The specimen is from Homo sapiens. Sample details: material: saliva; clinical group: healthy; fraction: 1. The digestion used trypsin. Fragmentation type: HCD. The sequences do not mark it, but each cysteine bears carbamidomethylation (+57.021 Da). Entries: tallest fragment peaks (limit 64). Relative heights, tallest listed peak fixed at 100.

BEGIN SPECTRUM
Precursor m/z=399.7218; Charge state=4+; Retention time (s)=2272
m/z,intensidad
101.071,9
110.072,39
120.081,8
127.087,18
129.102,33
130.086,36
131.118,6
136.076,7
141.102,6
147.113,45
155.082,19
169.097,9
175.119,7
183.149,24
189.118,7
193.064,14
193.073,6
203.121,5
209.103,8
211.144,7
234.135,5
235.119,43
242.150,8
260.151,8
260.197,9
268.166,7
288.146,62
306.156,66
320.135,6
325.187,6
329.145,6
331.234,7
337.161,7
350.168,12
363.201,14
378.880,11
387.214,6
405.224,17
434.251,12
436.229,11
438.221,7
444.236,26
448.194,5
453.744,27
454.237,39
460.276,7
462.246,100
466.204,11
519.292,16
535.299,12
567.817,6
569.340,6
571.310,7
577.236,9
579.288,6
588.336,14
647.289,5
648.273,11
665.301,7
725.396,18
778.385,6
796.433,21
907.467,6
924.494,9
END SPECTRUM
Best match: HPAVGPIQAHQEALK (0.99)
Mods: none
Mass error: +0.1 ppm
Cleavages seen: 13 of 14
Peak annotations:
imm. Q 101.071
imm. H 110.072
internal-GP-CO 127.087
y1-H2O 129.102
y1-NH3 130.086
internal-PA-CO 141.102
y1 147.113
internal-GP 155.082
internal-PA 169.097
internal-PI-CO 183.149
internal-AH 209.103
internal-PI 211.144
b2 235.119
internal-IQ 242.150
y2 260.197
internal-PAV 268.166
b3-H2O 288.146
b3 306.156
internal-PAVG 325.187
internal-QEA 329.145
y3 331.234
internal-QAH 337.161
y6^2+ 363.201
y10^3+ 378.880
b4-H2O 387.214
b4 405.224
a5 434.251
b5-H2O 444.236
y8-H2O^2+ 453.744
y8-NH3^2+ 454.237
y4 460.276
b5 462.246
internal-AHQE 466.204
y9^2+ 519.292
y10^2+ 567.817
y5-NH3 571.310
y5 588.336
y6 725.396
y7 796.433
y8-NH3 907.467
y8 924.494